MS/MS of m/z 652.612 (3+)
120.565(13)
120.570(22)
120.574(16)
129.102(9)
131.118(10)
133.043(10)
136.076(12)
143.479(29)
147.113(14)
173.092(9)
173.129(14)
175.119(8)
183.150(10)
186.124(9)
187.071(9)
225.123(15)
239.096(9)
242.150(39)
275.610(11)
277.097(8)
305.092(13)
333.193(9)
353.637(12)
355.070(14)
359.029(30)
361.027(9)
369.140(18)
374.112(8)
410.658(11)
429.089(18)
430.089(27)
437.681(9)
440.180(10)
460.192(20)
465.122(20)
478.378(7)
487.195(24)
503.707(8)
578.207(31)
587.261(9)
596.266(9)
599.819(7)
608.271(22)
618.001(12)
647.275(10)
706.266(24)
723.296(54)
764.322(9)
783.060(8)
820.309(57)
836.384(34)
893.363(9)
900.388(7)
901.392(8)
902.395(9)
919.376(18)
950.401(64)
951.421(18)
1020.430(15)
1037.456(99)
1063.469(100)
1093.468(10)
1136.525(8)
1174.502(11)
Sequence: (+57.02)-SC(+57.02)C(+57.02)IQNVSNLDTC(+57.02)EAK
ID confidence: 85%
Mods: carbamidomethylation on the N-terminus, carbamidomethylation on C2, carbamidomethylation on C3 and carbamidomethylation on C13
Formula: C75H126N24O31S3
Intensity explained: 37%
Bonds covered: 10 of 15
Protein: Mitotic chromosome and X-chromosome-associated protein mix-1 (mix-1, Q09591)
Position in protein: 997-1012
Precursor neutral mass: 1954.814 Da
Peak identities:
129.102	y1-H2O
133.043	imm C(cam)
147.113	y1
277.097	a2
305.092	b2
353.637	y6-NH3++
465.122	b3
578.207	b4
608.271	y5
706.266	b5
723.296	y6
820.309	b6
836.384	y7
919.376	b7
1020.430	y9-NH3
1037.456	y9
1136.525	y10

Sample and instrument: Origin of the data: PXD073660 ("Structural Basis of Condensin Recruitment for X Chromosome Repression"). Origin (species): Caenorhabditis elegans. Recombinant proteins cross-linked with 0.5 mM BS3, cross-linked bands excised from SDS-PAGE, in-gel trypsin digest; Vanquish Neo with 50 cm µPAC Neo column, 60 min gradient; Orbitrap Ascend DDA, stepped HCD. Sample conditions: treatment: BS3 cross-linking; dose: 0.5 mM BS3; extract: in-gel trypsin digest of cross-linked bands. Protease used: trypsin. The mass spectrometer used for acquisition was Orbitrap Ascend.